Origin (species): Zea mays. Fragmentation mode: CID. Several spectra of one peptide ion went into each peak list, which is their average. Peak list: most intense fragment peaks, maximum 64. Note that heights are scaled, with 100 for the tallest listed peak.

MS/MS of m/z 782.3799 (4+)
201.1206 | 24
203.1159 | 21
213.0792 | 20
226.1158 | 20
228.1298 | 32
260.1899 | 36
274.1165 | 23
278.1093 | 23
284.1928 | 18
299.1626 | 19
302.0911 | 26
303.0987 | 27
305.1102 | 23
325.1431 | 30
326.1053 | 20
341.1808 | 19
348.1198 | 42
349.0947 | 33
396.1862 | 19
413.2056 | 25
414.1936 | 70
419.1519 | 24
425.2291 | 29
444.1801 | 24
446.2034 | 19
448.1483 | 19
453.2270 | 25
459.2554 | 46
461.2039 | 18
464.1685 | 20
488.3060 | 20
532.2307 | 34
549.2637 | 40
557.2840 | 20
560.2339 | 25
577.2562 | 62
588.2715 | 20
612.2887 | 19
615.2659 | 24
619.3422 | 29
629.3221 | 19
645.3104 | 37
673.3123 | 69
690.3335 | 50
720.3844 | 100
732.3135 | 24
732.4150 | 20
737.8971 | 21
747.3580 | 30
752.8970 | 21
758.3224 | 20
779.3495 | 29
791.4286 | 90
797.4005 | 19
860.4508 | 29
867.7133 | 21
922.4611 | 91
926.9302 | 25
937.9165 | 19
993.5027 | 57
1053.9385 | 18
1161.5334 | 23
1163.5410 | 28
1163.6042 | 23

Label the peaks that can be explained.
260.1899 is y2; 488.3060 is y4; 619.3422 is y5; 720.3844 is y6; 791.4286 is y7; 922.4611 is y8; 993.5027 is y9; 1163.6042 is y11; 752.8970 is y15++; 926.9302 is y18++; 414.1936 is b4; 577.2562 is b5; 690.3335 is b6; 747.3580 is b7; 860.4508 is b8; 1161.5334 is b11; 453.2270 is y8-NH3++; 396.1862 is b4-H2O; 560.2339 is b5-NH3; 673.3123 is b6-NH3; 549.2637 is a5; 228.1298 is internal LN; 274.1165 is internal AMA; 278.1093 is internal NY; 284.1928 is internal IGL; 302.0911 is internal DGE; 348.1198 is internal TMD; 349.0947 is internal GC[Carbamidomethyl]M; 419.1519 is internal ATMD; 461.2039 is internal TMDI

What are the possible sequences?
ADLNYIGLDGEIGC[Carbamidomethyl]MVNGAGLAMATMDIIK
How sure: 99%
Other contenders: -

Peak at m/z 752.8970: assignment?
m/z 752.8970 is y15++: the last 15 residues (VNGAGLAMATMDIIK), charge 2+.

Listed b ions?
b4, b5, b6, b7, b8 and b11.

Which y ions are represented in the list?
y2, y4, y5, y6, y7, y8, y9, y11, y15 and y18.